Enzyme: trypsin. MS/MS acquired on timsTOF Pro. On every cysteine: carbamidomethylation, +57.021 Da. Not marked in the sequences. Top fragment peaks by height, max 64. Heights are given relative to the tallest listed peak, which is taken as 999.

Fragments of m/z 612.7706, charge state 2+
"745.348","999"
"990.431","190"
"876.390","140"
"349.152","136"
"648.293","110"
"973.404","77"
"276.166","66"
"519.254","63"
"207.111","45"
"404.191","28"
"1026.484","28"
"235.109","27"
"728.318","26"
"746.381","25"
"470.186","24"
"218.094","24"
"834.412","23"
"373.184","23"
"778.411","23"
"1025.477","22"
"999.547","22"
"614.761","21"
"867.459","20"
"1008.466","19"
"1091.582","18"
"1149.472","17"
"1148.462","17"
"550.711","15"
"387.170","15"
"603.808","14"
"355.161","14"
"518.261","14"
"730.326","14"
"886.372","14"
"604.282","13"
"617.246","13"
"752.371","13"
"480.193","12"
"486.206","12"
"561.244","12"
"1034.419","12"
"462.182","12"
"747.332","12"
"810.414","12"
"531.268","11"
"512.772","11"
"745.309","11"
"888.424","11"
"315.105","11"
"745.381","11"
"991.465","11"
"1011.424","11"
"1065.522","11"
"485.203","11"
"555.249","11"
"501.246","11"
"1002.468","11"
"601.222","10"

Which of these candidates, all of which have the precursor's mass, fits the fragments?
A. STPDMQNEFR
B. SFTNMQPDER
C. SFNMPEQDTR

C = SFNMPEQDTR. Matched b and y ion counts: 0 for A, 2 for B and 10 for C.

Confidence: 0.99
Ion assignments: a2+ (207.11), b2+ (235.11), y2+ (276.17), b3+ (349.15), int(PEQ) (355.16), y6++ (373.18), b4-H2O+ (462.18), int(PEQD) (470.19), b4+ (480.19), int(MPEQ) (486.21), y4-H2O+ (501.25), y4+ (519.25), y5+ (648.29), y6-NH3+ (728.32), y6+ (745.35), y7+ (876.39), y8-NH3+ (973.40), y8+ (990.43)